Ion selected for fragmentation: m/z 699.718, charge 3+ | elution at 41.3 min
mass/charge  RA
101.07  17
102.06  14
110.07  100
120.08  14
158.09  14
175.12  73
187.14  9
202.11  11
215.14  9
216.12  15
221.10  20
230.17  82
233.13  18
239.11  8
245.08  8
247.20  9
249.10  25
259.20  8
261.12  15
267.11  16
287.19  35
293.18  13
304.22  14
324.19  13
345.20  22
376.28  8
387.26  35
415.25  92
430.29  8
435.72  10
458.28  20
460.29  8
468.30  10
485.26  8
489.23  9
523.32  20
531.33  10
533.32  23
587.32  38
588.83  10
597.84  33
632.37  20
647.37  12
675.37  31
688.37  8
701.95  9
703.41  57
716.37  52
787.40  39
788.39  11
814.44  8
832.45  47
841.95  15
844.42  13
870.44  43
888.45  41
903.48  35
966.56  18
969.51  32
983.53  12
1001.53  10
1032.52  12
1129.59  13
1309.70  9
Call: (tmt)-GQPYIDEVGTFK(tmt)ER
P(correct): 0.99
Theoretical neutral mass: 2096.1308 Da
Explained intensity: 40%
Bonds covered: 8 of 13
From protein: Myelin protein P0 (Mpz, A0A5F8MPM4)
Order taken from the database: P3-Y4, G9-E13
Peak identities:
415.25: b_2
230.17: tag ion
175.12: y_1
387.26: a_2
287.19: b_1
903.48: b_6
597.84: y_8++
675.37: b_4
533.32: y_7++
966.56: y_6
101.07: imm Q
841.95: y_12++
102.06: imm E
158.09: y_1-NH3
120.08: imm F
1032.52: b_7
647.37: a_4
588.83: y_8-H2O++
489.23: int. PYID
1309.70: y_9
259.20: a_1

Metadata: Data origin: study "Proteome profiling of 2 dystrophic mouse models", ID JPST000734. Species: Mus musculus. Sample details: strain: C57BL/6 background; material: tibialis anterior muscle; health: mixed: healthy and Duchenne muscular dystrophy models; time: 16 weeks of age; multiplexed genotypes: wild type, mdx, mdx52 (3 mice each); fraction: IEF fraction 65. Cleaved with trypsin. Fragment spectra were generated by HCD and measured on Q Exactive.